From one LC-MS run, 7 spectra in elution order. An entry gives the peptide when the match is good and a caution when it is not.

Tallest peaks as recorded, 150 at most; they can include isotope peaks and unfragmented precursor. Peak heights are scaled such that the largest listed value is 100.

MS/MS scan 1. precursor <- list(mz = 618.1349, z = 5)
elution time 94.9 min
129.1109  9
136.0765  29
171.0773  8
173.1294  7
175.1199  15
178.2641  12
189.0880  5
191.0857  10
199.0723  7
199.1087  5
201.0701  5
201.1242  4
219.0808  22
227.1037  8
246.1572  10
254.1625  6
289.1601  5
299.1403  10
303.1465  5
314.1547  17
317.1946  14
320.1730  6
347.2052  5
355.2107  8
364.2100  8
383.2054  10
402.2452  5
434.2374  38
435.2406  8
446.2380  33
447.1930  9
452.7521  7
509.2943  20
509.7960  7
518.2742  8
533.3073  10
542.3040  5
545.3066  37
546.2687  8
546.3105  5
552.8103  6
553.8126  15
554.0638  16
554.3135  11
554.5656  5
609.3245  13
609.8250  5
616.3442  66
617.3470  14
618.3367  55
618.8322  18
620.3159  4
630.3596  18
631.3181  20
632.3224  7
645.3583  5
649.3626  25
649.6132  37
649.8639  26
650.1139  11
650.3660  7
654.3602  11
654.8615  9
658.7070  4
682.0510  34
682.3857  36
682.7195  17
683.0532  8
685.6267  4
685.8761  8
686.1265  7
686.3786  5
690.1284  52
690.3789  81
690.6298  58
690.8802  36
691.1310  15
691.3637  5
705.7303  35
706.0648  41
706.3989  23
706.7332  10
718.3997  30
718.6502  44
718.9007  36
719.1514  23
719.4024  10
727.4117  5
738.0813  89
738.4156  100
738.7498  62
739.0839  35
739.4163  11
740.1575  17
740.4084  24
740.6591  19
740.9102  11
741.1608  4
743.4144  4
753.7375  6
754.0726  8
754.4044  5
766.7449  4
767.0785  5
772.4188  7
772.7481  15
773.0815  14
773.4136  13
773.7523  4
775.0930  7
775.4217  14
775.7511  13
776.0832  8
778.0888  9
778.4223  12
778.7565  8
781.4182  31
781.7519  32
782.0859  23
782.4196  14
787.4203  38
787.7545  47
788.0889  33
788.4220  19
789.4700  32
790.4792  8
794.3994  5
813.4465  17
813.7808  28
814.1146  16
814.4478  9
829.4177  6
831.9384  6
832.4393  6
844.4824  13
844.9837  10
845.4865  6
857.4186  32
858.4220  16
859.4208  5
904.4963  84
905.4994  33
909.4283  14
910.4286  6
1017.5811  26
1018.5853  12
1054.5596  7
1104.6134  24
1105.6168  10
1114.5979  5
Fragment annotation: 136.0765: imm(Y) | 175.1199: y1 | 189.0880: a2 | 199.0723: b2-H2O | 246.1572: y2 | 347.2052: y3 | 364.2100: y7^2 | 383.2054: internal RPE | 434.2374: y4 | 435.2406: y4 isotope | 533.3073: y5 | 546.2687: internal YRPE | 630.3596: y6 | 631.3181: b5-H2O | 632.3224: b5-H2O isotope | 645.3583: y12-H2O^2 | 654.3602: y12^2 | 654.8615: y12^2 isotope | 682.0510: y19^3 | 682.3857: y19^3 isotope | 682.7195: y19^3 2nd isotope | 683.0532: y19^3 3rd isotope | 705.7303: y20^3 | 706.0648: y20^3 isotope | 706.3989: y20^3 2nd isotope | 706.7332: y20^3 3rd isotope | 727.4117: y7 | 738.0813: y21^3 | 738.4156: y21^3 isotope | 738.7498: y21^3 2nd isotope | 739.0839: y21^3 3rd isotope | 753.7375: b20^3 | 754.0726: b20^3 isotope | 754.4044: b20^3 2nd isotope | 772.4188: prec^4 | 787.4203: b21^3 | 787.7545: b21^3 isotope | 788.0889: b21^3 2nd isotope | 788.4220: b21^3 3rd isotope | 813.4465: y23^3 | 813.7808: y23^3 isotope | 814.1146: y23^3 2nd isotope | 814.4478: y23^3 3rd isotope | 831.9384: b15-H2O^2 | 832.4393: b15-H2O^2 isotope | 844.4824: y16^2 | 844.9837: y16^2 isotope | 845.4865: y16^2 2nd isotope | 857.4186: b7-H2O | 858.4220: b7-H2O isotope | 859.4208: b7-H2O 2nd isotope | 1054.5596: y10
Potential peptides:
1. ESLYRPEPAAERPIAVPRPETPPVSTAR | very high

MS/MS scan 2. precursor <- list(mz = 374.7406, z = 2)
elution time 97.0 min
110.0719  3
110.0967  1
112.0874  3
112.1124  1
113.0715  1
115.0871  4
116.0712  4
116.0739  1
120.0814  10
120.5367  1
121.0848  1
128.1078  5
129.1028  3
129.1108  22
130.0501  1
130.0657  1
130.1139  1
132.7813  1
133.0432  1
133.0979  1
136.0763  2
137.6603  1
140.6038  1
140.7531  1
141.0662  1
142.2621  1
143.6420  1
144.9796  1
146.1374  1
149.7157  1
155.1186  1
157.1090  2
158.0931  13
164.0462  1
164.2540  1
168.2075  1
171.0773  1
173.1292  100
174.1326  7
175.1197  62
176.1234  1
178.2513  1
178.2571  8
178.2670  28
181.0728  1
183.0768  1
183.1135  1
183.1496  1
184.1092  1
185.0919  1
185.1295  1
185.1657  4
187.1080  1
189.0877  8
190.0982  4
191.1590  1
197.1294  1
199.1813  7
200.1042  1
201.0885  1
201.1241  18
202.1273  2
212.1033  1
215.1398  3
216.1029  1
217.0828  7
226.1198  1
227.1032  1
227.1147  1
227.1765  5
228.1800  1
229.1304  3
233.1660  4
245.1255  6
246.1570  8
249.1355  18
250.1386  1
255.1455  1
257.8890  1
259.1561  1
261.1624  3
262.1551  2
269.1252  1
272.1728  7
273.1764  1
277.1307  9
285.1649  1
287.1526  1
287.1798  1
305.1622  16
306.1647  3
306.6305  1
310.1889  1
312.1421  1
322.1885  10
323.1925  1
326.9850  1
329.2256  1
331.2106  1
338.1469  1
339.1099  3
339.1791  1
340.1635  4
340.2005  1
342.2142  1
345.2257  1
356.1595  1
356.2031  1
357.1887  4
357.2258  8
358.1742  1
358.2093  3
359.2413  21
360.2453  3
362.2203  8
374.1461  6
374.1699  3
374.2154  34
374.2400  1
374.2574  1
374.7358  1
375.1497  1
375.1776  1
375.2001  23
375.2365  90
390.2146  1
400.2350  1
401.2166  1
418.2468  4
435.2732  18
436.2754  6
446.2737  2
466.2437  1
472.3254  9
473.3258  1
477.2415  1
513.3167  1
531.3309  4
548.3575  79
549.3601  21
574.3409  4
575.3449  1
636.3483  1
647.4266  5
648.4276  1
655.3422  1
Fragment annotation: none
Potential peptides: unassigned

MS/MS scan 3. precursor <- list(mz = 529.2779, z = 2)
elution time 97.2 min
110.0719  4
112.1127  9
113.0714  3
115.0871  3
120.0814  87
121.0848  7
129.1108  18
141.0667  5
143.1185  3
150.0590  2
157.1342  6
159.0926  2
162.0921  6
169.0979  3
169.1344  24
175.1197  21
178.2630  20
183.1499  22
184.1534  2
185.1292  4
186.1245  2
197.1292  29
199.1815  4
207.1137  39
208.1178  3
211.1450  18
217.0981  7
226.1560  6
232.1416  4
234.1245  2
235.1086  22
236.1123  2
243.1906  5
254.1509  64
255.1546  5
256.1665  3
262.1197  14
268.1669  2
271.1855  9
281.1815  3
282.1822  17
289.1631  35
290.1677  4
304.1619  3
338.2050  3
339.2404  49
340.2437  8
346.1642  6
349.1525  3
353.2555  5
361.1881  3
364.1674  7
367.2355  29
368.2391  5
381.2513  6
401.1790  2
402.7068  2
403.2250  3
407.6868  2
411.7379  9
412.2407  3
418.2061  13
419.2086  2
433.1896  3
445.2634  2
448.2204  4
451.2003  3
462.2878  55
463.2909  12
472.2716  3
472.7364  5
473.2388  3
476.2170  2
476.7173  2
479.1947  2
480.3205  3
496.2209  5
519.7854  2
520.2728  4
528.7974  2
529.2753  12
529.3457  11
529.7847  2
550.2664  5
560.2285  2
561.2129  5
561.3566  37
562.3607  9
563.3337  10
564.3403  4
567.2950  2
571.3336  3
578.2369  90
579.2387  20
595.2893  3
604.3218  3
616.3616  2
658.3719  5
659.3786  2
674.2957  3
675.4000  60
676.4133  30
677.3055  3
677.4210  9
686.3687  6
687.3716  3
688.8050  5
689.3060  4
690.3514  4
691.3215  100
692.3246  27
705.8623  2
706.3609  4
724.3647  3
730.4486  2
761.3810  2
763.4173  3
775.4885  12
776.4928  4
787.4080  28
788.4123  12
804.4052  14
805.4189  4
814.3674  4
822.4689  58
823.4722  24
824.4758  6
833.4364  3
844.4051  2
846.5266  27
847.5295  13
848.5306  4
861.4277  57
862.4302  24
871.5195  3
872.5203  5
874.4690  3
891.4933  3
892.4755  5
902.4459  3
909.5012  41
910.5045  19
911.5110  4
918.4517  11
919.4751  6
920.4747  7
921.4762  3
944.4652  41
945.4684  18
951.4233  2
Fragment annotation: none
Potential peptides: no reliable match

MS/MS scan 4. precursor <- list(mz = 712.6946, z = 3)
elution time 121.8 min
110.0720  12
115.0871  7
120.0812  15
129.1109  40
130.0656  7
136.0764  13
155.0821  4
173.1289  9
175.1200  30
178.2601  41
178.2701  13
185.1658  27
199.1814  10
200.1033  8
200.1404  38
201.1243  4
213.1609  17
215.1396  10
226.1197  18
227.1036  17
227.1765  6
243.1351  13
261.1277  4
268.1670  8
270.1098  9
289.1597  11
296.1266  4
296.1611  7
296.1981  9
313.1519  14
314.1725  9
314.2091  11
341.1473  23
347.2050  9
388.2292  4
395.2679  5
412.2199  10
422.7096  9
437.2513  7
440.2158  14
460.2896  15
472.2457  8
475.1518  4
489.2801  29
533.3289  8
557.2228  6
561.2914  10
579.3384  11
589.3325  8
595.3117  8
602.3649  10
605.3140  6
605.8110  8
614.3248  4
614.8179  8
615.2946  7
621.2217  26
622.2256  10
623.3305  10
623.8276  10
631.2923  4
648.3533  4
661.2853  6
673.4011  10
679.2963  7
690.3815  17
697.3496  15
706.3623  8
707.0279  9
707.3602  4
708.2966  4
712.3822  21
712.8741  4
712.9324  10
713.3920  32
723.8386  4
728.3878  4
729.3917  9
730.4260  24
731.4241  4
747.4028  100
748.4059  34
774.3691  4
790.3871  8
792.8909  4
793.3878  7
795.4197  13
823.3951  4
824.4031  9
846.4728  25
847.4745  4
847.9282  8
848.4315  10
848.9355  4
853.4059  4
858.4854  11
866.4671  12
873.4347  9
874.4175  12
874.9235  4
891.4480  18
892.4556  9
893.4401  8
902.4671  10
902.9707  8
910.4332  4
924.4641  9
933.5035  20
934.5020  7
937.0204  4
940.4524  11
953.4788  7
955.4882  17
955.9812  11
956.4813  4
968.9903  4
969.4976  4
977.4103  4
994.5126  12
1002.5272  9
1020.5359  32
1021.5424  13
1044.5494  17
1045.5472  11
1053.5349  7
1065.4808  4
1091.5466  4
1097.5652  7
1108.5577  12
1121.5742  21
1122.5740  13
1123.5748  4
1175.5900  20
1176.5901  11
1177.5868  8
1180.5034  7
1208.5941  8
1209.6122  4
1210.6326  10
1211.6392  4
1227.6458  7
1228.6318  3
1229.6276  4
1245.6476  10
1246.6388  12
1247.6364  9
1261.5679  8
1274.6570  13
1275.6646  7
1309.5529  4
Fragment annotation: 110.0720: imm(H) | 175.1200: y1 | 200.1033: b2 | 296.1611: b3-NH3 | 314.1725: internal ALE | 422.7096: b7-H2O^2 | 489.2801: y5 | 602.3649: y6 | 631.2923: b11-NH3^2 | 673.4011: y7 | 697.3496: y14-H2O^2 | 706.3623: y14^2 | 707.0279: prec-NH3^3 | 707.3602: prec-NH3^3 isotope | 730.4260: y8 | 731.4241: y8 isotope | 824.4031: b15^2 | 847.9282: y16^2 | 848.4315: y16^2 isotope | 848.9355: y16^2 2nd isotope | 858.4854: y9 | 968.9903: y18^2 | 969.4976: y18^2 isotope | 1044.5494: y11 | 1045.5472: y11 isotope | 1175.5900: y12 | 1176.5901: y12 isotope | 1177.5868: y12 2nd isotope | 1261.5679: b11-NH3 | 1274.6570: y13 | 1275.6646: y13 isotope
Potential peptides:
1. QALEPWHVMGEQGAIGGTVR | very high
Probable second peptide in the scan: LVTVEEGYPQSSVGTEIATR/3 at m/z 712.70, with 213.1609: b2 | 314.2091: b3 | 347.2050: y3 | 460.2896: y4 | 589.3325: y5 | 690.3815: y6 | 728.3878: b7 | 747.4028: y7 | 846.4728: y8 | 891.4480: b8 | 933.5035: y9 | 1020.5359: y10 | 1245.6476: y12

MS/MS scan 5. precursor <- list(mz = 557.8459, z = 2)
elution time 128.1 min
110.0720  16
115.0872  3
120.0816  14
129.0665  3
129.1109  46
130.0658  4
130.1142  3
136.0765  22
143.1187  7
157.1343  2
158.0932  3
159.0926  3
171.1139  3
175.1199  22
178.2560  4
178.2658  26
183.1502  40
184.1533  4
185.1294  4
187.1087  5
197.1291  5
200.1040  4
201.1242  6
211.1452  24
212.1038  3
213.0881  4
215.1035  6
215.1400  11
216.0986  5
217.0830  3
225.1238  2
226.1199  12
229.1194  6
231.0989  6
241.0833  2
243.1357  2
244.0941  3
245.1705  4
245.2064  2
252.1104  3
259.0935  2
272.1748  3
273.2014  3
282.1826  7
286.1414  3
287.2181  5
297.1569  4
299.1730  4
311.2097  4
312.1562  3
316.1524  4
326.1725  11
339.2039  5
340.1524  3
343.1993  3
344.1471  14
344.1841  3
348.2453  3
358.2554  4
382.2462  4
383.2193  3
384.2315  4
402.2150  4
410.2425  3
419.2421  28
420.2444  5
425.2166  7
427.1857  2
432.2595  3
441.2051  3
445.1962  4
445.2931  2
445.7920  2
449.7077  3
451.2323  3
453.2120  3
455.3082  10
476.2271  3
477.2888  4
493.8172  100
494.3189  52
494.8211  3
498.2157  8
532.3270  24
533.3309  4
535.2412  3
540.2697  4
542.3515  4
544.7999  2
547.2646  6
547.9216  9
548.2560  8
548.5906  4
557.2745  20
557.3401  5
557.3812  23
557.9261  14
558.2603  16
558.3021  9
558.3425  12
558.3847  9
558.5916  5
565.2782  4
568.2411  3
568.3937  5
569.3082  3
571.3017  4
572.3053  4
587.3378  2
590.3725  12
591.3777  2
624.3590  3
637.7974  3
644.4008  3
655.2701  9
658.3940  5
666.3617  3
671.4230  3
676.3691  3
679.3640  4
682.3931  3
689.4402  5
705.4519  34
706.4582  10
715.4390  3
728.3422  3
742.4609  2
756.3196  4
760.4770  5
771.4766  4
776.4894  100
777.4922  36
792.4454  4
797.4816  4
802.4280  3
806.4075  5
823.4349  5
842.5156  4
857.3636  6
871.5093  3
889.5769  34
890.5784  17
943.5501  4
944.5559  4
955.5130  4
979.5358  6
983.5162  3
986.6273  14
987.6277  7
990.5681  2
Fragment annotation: none
Potential peptides: unknown

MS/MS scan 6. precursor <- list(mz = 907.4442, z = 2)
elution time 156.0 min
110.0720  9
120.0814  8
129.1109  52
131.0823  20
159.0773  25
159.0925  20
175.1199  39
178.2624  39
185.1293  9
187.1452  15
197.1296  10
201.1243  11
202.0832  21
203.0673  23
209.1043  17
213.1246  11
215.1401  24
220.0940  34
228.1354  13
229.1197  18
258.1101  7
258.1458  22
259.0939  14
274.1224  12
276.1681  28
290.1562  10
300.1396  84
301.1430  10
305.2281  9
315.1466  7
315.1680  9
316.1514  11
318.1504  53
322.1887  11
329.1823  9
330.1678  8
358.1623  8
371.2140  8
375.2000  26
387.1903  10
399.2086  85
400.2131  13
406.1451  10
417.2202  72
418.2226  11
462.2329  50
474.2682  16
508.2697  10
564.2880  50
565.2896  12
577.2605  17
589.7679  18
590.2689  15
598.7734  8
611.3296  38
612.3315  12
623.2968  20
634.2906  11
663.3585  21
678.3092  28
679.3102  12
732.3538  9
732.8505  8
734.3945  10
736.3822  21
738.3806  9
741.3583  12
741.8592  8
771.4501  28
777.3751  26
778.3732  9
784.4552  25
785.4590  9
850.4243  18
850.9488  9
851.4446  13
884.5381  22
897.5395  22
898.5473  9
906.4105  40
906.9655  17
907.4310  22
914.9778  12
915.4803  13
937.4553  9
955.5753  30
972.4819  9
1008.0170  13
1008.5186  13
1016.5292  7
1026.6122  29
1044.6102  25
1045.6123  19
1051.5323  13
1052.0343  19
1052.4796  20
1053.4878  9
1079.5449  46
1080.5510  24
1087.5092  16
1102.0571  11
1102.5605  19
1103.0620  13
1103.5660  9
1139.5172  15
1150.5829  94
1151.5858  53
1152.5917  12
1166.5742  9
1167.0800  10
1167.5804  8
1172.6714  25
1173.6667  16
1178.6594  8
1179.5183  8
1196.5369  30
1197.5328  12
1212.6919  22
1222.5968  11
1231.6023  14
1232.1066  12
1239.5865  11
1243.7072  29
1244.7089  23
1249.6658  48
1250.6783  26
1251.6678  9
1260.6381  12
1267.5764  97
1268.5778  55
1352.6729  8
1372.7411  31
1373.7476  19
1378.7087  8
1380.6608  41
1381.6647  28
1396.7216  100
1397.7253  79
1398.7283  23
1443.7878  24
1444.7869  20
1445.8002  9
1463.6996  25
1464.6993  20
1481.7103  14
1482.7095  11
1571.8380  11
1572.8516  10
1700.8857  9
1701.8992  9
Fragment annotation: none
Potential peptides: no confident match

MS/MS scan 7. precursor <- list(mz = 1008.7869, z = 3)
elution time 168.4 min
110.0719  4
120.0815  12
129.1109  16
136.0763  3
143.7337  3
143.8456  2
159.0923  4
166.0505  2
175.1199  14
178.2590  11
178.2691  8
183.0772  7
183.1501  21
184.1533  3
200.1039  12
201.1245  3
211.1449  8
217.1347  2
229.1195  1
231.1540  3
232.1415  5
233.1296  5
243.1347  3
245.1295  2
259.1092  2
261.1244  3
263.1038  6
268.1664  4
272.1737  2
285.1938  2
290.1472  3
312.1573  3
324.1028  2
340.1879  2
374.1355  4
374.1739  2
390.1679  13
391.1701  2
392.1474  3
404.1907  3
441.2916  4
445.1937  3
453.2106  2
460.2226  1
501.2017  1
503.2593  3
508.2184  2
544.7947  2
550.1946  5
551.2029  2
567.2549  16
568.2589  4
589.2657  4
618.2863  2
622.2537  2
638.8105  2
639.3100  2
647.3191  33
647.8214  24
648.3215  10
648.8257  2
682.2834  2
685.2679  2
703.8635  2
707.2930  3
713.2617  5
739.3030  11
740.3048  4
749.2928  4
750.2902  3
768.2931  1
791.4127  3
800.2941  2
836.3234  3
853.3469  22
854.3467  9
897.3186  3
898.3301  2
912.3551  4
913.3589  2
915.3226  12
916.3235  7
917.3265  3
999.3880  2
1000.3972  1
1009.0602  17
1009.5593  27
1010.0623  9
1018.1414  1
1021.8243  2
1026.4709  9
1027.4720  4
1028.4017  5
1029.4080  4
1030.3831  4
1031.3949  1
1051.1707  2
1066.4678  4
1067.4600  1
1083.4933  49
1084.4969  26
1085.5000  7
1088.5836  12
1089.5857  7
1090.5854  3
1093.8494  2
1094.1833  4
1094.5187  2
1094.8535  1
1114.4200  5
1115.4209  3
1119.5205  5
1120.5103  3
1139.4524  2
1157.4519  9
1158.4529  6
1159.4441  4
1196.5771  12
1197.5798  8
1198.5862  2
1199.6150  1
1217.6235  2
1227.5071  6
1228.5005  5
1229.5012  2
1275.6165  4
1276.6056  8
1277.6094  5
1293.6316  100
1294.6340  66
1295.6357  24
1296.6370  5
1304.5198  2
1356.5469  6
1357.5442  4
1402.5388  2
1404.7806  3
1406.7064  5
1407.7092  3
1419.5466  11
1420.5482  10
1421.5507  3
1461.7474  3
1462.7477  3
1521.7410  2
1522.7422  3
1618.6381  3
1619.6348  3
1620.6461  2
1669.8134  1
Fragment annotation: none
Potential peptides: unknown

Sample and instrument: This sample is of Rhizobium etli CFN 42 origin. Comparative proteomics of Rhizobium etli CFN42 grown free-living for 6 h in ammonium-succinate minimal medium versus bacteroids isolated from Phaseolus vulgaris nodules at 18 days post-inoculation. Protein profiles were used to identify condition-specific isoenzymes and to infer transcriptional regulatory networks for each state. Sample details: strain: CFN42; material: bacteroids from root nodules; setting: symbiosis with Phaseolus vulgaris; time: 18 days post-inoculation. Cleavage enzyme: trypsin. Instrument used: LTQ. Fragmentation used: HCD.